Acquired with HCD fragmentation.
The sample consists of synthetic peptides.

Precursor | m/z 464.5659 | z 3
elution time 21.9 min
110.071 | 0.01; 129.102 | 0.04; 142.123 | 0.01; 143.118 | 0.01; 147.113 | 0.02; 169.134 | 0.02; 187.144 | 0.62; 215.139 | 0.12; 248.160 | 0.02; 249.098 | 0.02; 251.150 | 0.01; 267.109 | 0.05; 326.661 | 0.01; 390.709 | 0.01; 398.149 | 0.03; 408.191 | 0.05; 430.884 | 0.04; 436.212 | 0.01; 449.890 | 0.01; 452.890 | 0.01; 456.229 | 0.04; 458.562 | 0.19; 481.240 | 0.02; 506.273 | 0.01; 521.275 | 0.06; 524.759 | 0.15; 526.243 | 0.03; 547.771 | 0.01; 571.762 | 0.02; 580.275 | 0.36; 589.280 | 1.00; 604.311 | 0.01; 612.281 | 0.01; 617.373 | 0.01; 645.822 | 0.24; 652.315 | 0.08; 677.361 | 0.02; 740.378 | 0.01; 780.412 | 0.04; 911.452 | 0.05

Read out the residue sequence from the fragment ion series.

The precursor is at m/z 464.5659, its charge is 3+, and its neutral mass is 1390.676 Da.

y ions in order from the C-terminus, measured from water plus a proton (19.018):
y1 147.113: +128.095 = K
y2 248.160: +101.047 = T
y3 408.191: +160.031 = C(+57.02)
y4 521.275: +113.084 = L/I
y5 652.315: +131.040 = M
y6 780.412: +128.097 = K
y7 911.452: +131.040 = M
Step from the last y ion to MH+: 480.23 = a stretch that the mass alone does not identify

The b ladder begins at 1.007 (a proton) and is read from the N-terminus:
b2 215.139: +214.132 = possibly L/I + T
b4 481.240: +266.101 = possibly E + H
b5 612.281: +131.041 = M
b6 740.378: +128.097 = K

What the steps support is [214.132 Da][266.101 Da]MKMLC[Carbamidomethyl]TK; they leave the rest open. Read L as L or I.

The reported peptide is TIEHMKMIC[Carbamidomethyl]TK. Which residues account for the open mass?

214.132: TI, 214.132 by calculation
266.101: EH, 266.102 by calculation
The peptide's calculated mass is 1390.677 Da.

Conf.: high
Ions assigned:
mz,ion
589.280,y9++
187.144,a2
580.275,y9-H2O++
645.822,y10++
458.562,parent-H2O+++
524.759,y8++
215.139,b2
652.315,y5
521.275,y4
267.109,internal EH
408.191,y3
911.452,y7
780.412,y6
430.884,y10+++
456.229,y7++
129.102,y1-H2O
398.149,internal EHM
526.243,internal EHMK
249.098,internal EH-H2O
481.240,b4
147.113,y1
248.160,y2
326.661,y5++
740.378,b6
390.709,y6++
110.071,imm(H)
436.212,b7++
612.281,b5